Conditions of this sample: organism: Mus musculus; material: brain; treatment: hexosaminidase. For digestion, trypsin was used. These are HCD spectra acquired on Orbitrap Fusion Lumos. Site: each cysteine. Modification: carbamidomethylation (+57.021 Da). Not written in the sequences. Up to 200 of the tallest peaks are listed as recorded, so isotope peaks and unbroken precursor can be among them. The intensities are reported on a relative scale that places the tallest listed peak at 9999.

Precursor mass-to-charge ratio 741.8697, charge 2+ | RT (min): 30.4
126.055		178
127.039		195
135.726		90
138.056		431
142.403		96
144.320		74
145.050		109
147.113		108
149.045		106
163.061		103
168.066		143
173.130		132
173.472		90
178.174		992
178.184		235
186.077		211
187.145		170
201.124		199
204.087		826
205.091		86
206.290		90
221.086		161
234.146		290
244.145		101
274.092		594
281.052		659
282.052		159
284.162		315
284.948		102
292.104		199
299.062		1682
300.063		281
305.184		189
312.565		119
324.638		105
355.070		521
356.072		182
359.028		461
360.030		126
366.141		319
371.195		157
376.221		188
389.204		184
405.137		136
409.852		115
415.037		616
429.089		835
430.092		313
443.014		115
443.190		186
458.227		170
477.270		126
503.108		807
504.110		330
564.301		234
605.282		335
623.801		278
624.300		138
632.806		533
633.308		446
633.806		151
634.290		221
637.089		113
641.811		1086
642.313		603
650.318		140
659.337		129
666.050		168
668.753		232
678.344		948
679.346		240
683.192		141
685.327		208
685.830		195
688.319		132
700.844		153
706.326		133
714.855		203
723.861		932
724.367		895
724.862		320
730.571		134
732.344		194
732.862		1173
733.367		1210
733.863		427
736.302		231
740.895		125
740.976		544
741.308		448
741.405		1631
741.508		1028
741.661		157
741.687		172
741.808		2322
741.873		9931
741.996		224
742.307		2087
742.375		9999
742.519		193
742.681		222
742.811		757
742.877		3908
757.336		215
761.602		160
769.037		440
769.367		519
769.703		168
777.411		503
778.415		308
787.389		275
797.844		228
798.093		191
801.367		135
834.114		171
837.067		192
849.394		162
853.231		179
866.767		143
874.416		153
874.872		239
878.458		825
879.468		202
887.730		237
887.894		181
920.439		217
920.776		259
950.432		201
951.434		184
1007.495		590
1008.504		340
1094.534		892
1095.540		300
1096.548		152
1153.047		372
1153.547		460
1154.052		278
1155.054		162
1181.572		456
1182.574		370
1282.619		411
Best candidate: LSTSSETVNSTAASK - secure
Molecular formula: C59H103N17O27
Precursor error: +2.6 ppm
Explained intensity: 49%
Backbone bonds with an ion: 14 of 14
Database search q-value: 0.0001
Observed mass: 1481.725 Da
Labelled peaks: 147.113 -> y(1)+ | 234.146 -> y(2)+ | 305.184 -> y(3)+ | 376.221 -> y(4)+ | 477.270 -> y(5)+ | 564.301 -> y(6)+ | 678.344 -> y(7)+ | 777.411 -> y(8)+ | 878.458 -> y(9)+ | 1007.495 -> y(10)+ | 1094.534 -> y(11)+ | 1181.572 -> y(12)+ | 1282.619 -> y(13)+ | 641.811 -> y(13)++ | 685.327 -> y(14)++ | 201.124 -> b(2)+ | 389.204 -> b(4)+ | 605.282 -> b(6)+ | 706.326 -> b(7)+ | 632.806 -> y(13)-H2O++ | 284.162 -> b(3)-H2O+ | 371.195 -> b(4)-H2O+ | 458.227 -> b(5)-H2O+ | 688.319 -> b(7)-H2O+ | 787.389 -> b(8)-H2O+ | 173.130 -> a(2)+ | 732.862 -> parent-H2O++ | 733.367 -> parent-NH3++ | 741.873 -> parent++ | 633.308 -> y(13)-H2O++ isotope | 633.806 -> y(13)-H2O++ 2nd isotope | 642.313 -> y(13)++ isotope | 679.346 -> y(7)+ isotope | 685.830 -> y(14)++ isotope | 733.863 -> parent-NH3++ isotope | 742.375 -> parent++ isotope | 778.415 -> y(8)+ isotope | 879.468 -> y(9)+ isotope | 1008.504 -> y(10)+ isotope | 1095.540 -> y(11)+ isotope | 1096.548 -> y(11)+ 2nd isotope | 1182.574 -> y(12)+ isotope